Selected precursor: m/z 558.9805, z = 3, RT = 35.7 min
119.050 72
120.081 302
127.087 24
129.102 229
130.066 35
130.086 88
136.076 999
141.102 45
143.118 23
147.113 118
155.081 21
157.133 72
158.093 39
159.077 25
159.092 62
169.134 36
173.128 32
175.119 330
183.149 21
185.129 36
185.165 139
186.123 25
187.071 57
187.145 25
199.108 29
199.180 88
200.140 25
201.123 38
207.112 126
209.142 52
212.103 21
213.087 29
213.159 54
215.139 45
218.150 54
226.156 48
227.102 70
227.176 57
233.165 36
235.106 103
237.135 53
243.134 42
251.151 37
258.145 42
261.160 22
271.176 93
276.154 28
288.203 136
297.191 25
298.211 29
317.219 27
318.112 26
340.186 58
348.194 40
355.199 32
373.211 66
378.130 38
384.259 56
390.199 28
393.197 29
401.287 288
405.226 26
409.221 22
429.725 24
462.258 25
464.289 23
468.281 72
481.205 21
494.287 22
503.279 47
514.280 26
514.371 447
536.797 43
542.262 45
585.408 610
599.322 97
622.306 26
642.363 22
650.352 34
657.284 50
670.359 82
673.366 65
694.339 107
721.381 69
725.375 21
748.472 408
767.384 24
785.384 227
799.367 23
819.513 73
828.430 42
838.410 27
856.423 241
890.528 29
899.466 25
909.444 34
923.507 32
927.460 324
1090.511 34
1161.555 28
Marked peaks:
  136.076 immonium Y
  585.408 y5
  514.371 y4
  748.472 y6
  175.119 y1
  927.460 b9
  401.287 y3
  856.423 b8
  785.384 b7
  288.203 y2
  207.112 internal-AY-CO
  235.106 internal-AY
  599.322 b5
  271.176 y2-NH3
  199.180 internal-IL-CO
  670.359 b6
  819.513 y7
  468.281 b4
  157.133 internal-AI-CO
  227.102 internal-PE
  340.186 internal-PEI
  227.176 internal-IL
  187.071 internal-AD
  384.259 y3-NH3
  226.156 b2
  542.262 internal-PEIMA
  215.139 internal-EI-CO
  828.430 a8
  243.134 internal-EI
  348.194 internal-YAI
  158.093 y1-NH3
  185.129 internal-AI
  909.444 b9-H2O
  355.199 b3
  199.108 internal-PE-CO
  393.197 b7(2+)
  298.211 internal-AIL
  1161.555 b11
  838.410 b8-H2O
  318.112 internal-MAD
  159.077 internal-AD-CO
  899.466 a9
  642.363 a6
  494.287 y9-H2O(2+)
Proposed sequence: KPEIMADAAYAILIR
How sure: confident
Modifications: none | Theoretical neutral mass: 1673.9175 Da | Intensity explained: 68% | Bonds covered: 13 of 14 | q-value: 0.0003 | Protein: Hydroxysteroid dehydrogenase-like protein 2 (M513_05413, A0A085NSH4) | Residues: 196-210 | Precursor neutral mass: 1673.920 Da

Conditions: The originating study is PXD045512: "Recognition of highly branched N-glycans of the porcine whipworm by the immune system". The sample comes from Trichuris suis. Digestion was done with trypsin. MS instrument: Q Exactive.